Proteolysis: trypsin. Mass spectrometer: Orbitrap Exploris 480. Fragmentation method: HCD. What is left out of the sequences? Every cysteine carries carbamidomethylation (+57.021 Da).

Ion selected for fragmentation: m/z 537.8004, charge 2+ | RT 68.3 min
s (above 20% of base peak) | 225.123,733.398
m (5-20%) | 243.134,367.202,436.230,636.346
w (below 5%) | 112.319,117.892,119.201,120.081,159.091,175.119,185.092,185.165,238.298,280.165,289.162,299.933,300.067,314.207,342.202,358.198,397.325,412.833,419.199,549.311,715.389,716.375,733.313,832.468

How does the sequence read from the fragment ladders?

The precursor's neutral mass is 1073.586 Da, given m/z 537.8004 and charge 2+.

Beginning at water plus a proton (19.018), read the y ions from the C-terminus:
y1 175.119: +156.101 = R
y? 289.162: +114.043 = perhaps N, or G + G
y? 436.230: +147.068 = F
y? 549.311: +113.081 = L/I
y? 636.346: +87.035 = S
y? 733.398: +97.052 = P
y? 832.468: +99.070 = V
Interval from the last y ion to the full peptide (MH+): 242.13 = possibly E + L/I, or K + N (order not shown)

b ladder, read from the N-terminal end, beginning with a proton (1.007):
b2 243.134: +242.127 = possibly E + L/I, or K + N (order not shown)
b3 342.202: +99.068 = V

That gives [gap 242.127]VPSLF[gap 114.043]R; these steps do not settle the rest. I and L are not distinguished.

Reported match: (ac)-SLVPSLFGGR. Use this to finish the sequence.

242.127 Da is (ac)-SL, whose residues add up to 242.127.
114.043 Da is GG, whose residues add up to 114.043.
The whole peptide comes to 1073.587 Da, against 1073.586 measured.

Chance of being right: 99%
Peak identities: immonium F = 120.081; y1 = 175.119; internal PS = 185.092; b2-H2O = 225.123; b2 = 243.134; y3 = 289.162; a3 = 314.207; b3 = 342.202; y7-H2O++ = 358.198; y7++ = 367.202; y4-NH3 = 419.199; y4 = 436.230; y5 = 549.311; y6 = 636.346; y7-H2O = 715.389; y7-NH3 = 716.375; y7 = 733.398; y8 = 832.468